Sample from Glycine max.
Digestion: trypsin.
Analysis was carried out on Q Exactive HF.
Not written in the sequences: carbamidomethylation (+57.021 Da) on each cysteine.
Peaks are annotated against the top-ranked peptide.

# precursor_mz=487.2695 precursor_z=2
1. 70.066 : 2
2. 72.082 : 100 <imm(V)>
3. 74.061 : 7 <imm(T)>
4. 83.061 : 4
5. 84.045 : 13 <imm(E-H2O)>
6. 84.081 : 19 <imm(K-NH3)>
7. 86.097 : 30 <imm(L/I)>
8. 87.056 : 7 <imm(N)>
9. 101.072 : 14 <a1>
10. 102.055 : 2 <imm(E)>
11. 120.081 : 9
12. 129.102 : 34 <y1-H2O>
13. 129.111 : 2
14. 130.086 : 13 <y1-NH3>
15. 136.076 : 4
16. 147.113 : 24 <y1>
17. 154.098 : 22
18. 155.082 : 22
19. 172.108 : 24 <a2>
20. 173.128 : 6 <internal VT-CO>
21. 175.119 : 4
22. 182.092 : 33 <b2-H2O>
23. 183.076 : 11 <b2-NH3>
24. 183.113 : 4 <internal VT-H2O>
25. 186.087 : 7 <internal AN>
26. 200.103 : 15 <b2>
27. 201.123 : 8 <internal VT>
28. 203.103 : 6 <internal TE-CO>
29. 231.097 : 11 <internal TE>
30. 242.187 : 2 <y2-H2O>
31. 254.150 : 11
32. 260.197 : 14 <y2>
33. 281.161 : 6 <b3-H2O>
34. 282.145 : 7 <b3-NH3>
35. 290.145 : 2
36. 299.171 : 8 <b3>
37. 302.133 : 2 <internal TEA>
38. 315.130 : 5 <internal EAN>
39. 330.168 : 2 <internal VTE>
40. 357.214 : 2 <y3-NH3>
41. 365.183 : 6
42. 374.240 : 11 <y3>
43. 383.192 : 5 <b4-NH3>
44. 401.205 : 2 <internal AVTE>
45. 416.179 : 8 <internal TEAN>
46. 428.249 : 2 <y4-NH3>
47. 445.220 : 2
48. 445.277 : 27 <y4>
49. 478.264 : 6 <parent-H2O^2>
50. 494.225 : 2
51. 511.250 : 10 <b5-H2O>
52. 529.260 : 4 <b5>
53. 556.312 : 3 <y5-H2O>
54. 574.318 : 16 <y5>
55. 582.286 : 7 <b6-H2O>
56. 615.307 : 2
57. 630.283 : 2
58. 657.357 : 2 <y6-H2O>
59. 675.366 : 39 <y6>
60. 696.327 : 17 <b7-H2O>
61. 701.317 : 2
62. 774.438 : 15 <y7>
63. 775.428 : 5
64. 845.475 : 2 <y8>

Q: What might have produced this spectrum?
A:
  QAVTEANLK [0.99]

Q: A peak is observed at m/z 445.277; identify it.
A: The peak at m/z 445.277 is assigned to y4, which represents the last 4 residues (ANLK), charge 1+.

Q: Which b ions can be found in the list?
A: b2, b3 and b5.

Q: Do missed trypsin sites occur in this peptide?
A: No missed cleavages.

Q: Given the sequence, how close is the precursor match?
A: Computed m/z 487.2693, giving +0.4 ppm error.